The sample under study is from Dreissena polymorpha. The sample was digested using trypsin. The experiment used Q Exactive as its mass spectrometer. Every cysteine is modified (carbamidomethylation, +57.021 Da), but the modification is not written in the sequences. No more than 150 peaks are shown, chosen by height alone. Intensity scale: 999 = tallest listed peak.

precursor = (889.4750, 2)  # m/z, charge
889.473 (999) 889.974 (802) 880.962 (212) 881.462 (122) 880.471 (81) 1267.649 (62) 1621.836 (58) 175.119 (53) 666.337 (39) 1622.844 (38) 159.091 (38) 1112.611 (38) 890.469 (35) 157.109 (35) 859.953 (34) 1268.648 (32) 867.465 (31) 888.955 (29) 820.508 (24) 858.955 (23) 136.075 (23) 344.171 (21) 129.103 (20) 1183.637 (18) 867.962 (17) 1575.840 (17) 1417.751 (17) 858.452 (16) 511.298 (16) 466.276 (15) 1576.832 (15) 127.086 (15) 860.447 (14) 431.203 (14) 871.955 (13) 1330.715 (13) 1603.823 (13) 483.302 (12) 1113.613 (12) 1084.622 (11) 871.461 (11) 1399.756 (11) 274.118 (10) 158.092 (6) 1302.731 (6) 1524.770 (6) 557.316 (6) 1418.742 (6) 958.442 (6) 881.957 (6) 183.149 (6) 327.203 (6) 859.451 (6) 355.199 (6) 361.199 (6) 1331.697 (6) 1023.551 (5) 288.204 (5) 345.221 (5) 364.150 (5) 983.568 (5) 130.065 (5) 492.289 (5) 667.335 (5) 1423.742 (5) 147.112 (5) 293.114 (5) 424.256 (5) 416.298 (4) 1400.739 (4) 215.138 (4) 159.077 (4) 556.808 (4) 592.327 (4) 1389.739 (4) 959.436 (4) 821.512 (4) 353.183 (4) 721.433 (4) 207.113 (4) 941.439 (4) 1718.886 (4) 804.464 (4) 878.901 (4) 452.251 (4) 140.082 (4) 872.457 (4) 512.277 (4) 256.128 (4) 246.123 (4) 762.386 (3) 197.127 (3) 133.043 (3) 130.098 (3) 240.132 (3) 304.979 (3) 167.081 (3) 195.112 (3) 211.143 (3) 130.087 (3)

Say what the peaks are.
| m/z | ion |
|---|---|
| 175.119 | y1 |
| 361.199 | y2 |
| 666.337 | y5 |
| 958.442 | y7 |
| 1267.649 | y10 |
| 1423.742 | y12 |
| 1524.770 | y13 |
| 1621.836 | y14 |
| 511.298 | b5 |
| 721.433 | b7 |
| 820.508 | b8 |
| 983.568 | b9 |
| 492.289 | b9++ |
| 1112.611 | b10 |
| 556.808 | b10++ |
| 1183.637 | b11 |
| 592.327 | b11++ |
| 1330.715 | b12 |
| 1417.751 | b13 |
| 1603.823 | b14 |
| 157.109 | y1-H2O |
| 158.092 | y1-NH3 |
| 344.171 | y2-NH3 |
| 431.203 | y3-NH3 |
| 483.302 | a5 |
| 1084.622 | a10 |
| 1575.840 | a14 |
| 880.471 | p-H2O++ |
| 880.962 | p-NH3++ |
| 889.473 | p++ |
| 159.077 | internal TG |
| 183.149 | internal PL-CO |
| 197.127 | internal VP |
| 211.143 | internal PL |
| 246.123 | internal SW-CO |
| 256.128 | internal PTG |
| 274.118 | internal SW |
| 293.114 | internal YE |
| 355.199 | internal PTGV |
| 364.150 | internal YEA |
| 452.251 | internal PTGVP |
| 136.075 | immonium Y |
| 159.091 | immonium W |
| 667.335 | y5 M+1 |
| 821.512 | b8 M+1 |
| 881.462 | p-NH3++ M+1 |
| 881.957 | p-NH3++ M+2 |
| 889.974 | p++ M+1 |
| 890.469 | p++ M+2 |
| 1113.613 | b10 M+1 |
| 1268.648 | y10 M+1 |
| 1576.832 | a14 M+1 |
| 1622.844 | y14 M+1 |

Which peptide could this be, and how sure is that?
RPTGVPLVYEAFSWR
Confidence: firm, 99%

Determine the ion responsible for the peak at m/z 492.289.
The m/z 492.289 peak is b9++, meaning the first 9 residues (RPTGVPLVY), charge 2+.

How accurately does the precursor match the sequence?
The theoretical m/z is 889.4728, which gives an error of +2.4 ppm.

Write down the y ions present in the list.
y1, y2, y5, y7, y10, y12, y13 and y14.

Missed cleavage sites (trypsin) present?
Count: 0.